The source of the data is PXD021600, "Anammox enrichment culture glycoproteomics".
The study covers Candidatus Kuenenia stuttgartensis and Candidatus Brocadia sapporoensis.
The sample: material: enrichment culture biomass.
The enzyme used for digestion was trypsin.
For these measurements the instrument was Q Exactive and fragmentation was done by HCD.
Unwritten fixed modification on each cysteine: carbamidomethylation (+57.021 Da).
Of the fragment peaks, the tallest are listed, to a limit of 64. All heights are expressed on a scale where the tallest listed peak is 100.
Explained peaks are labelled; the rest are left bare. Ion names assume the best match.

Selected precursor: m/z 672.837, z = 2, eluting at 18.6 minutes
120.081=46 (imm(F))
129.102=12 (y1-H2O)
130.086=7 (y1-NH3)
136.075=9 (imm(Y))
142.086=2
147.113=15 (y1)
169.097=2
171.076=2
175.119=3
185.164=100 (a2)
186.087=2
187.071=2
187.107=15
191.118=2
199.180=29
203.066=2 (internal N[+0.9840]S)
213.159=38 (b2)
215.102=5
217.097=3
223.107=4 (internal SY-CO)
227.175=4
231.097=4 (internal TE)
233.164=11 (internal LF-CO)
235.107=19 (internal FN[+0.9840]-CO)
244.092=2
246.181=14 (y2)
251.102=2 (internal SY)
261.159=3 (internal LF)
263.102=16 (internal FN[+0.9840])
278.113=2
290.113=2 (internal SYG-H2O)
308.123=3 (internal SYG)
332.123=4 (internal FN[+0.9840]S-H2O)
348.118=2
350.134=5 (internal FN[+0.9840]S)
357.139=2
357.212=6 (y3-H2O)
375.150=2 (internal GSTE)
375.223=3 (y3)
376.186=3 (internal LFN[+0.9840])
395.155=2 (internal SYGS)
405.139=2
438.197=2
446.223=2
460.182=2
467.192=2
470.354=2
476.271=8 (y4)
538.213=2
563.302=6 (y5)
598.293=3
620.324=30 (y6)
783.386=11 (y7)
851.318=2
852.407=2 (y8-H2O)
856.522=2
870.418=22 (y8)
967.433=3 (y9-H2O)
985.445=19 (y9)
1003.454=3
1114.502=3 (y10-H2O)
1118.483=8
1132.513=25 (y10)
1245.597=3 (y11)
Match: VLFN[+0.9840]SYGSTEVK
Conf.: 0.99
Next best: none
Mods: deamidation on N4
Formula: C61H93N13O21
Theoretical neutral mass: 1343.6609 Da
Backbone bonds with an ion: 11 of 11
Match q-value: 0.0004
Protein match: Co-chaperonin GroES (cpn10, Q1PZK3)
Residues: 65-76
Neutral mass: 1343.659 Da
Residues whose order the peaks leave open: none